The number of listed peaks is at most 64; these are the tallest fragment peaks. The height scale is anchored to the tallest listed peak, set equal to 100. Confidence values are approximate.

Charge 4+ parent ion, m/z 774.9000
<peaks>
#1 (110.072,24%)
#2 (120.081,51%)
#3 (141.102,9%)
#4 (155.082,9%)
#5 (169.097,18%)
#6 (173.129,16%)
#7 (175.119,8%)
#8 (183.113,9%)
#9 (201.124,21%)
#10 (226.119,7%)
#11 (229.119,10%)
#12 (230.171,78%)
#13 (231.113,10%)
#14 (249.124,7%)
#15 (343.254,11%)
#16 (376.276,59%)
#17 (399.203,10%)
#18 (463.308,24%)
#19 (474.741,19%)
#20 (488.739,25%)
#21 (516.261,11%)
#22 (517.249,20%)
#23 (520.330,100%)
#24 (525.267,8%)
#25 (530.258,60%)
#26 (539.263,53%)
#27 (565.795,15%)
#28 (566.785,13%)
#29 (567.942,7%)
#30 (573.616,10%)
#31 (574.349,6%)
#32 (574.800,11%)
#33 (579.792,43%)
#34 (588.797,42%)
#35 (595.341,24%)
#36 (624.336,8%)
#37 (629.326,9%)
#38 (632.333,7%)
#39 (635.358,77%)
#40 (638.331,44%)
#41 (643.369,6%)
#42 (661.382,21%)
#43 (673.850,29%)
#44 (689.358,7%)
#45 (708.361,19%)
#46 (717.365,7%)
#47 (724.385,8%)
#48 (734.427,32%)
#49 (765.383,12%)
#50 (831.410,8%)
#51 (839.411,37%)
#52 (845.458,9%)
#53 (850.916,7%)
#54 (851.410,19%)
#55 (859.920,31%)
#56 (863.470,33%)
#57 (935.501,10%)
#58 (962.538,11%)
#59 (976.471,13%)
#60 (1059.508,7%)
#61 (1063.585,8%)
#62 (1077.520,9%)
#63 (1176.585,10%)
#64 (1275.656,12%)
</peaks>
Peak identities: 376.276 is y1 +K(tmt) | 463.308 is y2 +S | 520.330 is y3 +G | 635.358 is y4 +D | 734.427 is y5 +V | 863.470 is y6 +E | 962.538 is y7 +V | 1063.585 is y8 +T | 343.254 is b1 +(tmt)-L | 595.341 is b3 +HD | 724.385 is b4 +E | 839.411 is b5 +D | 976.471 is b6 +H | 488.739 is b6²⁺ | 1077.520 is b7 +T | 539.263 is b7²⁺ | 1176.585 is b8 +V | 588.797 is b8²⁺ | 1275.656 is b9 +V | 638.331 is b9²⁺ | 673.850 is b10²⁺ +A | 717.365 is b11²⁺ +S | 831.410 is b13²⁺ +NN | 859.920 is b14²⁺ +G | 573.616 is b14³⁺ | 845.458 is y6-H2O | 1059.508 is b7-H2O | 530.258 is b7-H2O²⁺ | 579.792 is b8-H2O²⁺ | 629.326 is b9-H2O²⁺ | 708.361 is b11-H2O²⁺ | 765.383 is b12-H2O²⁺ | 850.916 is b14-H2O²⁺ | 851.410 is b14-NH3²⁺ | 141.102 is int. PA-CO | 155.082 is int. GP | 169.097 is int. PA | 173.129 is int. TV-CO | 183.113 is int. TV-H2O | 201.124 is int. TV | 226.119 is int. GPA | 229.119 is int. VE | 231.113 is int. FT-H2O | 249.124 is int. FT | 110.072 is Imm-H | 120.081 is Imm-F | 230.171 is intact tag
Top candidate: (tmt)-LHDEDHTVVASNNGPAFTVEVDGSK(tmt) (confident, 99%)
PTMs: a TMT 6/10/11-plex tag on the N-terminus and a TMT 6/10/11-plex tag on K25 | Molecular formula: C128[13C]8H212N34[15N]2O46 | Monoisotopic mass: 3095.5566 Da | Mass error: +4.6 ppm | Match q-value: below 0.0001 | Organism: Mus musculus | Residues whose order the peaks leave open: H2-D3, P15-F17

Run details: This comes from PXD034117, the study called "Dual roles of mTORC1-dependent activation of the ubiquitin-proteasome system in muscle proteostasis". Taxon: Mus musculus. Recorded for this sample: material: skeletal muscle. The protease used was trypsin. MS instrument: Q Exactive HF.